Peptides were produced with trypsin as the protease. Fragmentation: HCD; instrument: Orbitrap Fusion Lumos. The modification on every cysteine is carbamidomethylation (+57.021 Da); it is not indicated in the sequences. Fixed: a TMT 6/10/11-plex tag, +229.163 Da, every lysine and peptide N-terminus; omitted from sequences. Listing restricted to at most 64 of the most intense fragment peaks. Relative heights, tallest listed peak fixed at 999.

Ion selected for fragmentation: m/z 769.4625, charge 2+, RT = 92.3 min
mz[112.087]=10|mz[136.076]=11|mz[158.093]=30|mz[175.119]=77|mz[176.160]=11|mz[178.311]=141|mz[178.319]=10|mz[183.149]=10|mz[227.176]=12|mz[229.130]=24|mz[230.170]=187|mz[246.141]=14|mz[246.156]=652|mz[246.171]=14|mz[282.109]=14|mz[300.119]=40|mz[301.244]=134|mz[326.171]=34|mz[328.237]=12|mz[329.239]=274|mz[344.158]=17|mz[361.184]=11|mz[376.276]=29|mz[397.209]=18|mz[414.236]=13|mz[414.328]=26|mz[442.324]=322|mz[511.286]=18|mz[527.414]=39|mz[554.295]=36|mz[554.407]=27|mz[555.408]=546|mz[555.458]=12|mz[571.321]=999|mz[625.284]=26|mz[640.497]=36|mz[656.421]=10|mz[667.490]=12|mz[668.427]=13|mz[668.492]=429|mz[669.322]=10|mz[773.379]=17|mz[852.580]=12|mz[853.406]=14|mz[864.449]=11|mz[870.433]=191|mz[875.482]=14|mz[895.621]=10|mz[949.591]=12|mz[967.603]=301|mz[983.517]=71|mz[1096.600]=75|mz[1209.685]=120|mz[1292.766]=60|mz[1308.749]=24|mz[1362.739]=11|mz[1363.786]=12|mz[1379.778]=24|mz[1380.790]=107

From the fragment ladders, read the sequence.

A precursor at m/z 769.4625 with charge 2+ means a neutral mass of 1536.910 Da.

From a start of water plus a proton (19.018), the y ions read from the C-terminal end:
y1 175.119: +156.101 = R
y2 246.156: +71.037 = A
y3 361.184: +115.028 = D
y5 571.321: +210.137 = a gap that could be L/I + P
y7 773.379: +202.058 = a gap that could be A + M, or D + S
y8 870.433: +97.054 = P
y9 983.517: +113.084 = L/I
y10 1096.600: +113.083 = L/I
y11 1209.685: +113.085 = L/I
Spacing between the final y ion and MH+: 328.23 = V with the terminal +229.16

With a proton (1.007) as the starting point, the b ladder from the N-terminus reads:
b1 329.239: +328.232 = V with the terminal +229.16
b2 442.324: +113.085 = L/I
b3 555.408: +113.084 = L/I
b4 668.492: +113.084 = L/I
b6 852.580: +184.088 = a gap that could be P + S
b7 967.603: +115.023 = D
b(n) 1292.766: +325.163 = a gap (residues unknown)
What is left from the last b ion to MH+ less water: 227.14 = a gap that could be A + R, or L/I + N, or Q + V

Joining the ladders at b 852.580 and y 773.379: 87.03 = S

From these steps alone: VLLLPSD<210.137>DAR. Mass does not tell L from I, so L stands for either.

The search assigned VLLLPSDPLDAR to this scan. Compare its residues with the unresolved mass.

210.137 = PL (calculated 210.137)
Total: 1536.908 Da calculated, 1536.910 Da from the precursor.

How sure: 0.99
Annotated peaks: y5 571.321; y2 246.156; b3 555.408; b4 668.492; b2 442.324; b7 967.603; b1 329.239; y8 870.433; cleaved tag 230.170; a1 301.244; y11 1209.685; y1 175.119; y10 1096.600; y9 983.517; b10 1292.766; int PSD 300.119; a3 527.414; a4 640.497; y5-NH3 554.295; int DPL 326.171; y1-NH3 158.093; int PSDPLD 625.284; a2 414.328; y2-NH3 229.130; int PLDA 397.209; y7 773.379; y3-NH3 344.158; int PSD-H2O 282.109; y8-NH3 853.406; b7-H2O 949.591; b6 852.580; int LL 227.176; y3 361.184; y6-NH3 669.322; immonium R-NH3 112.087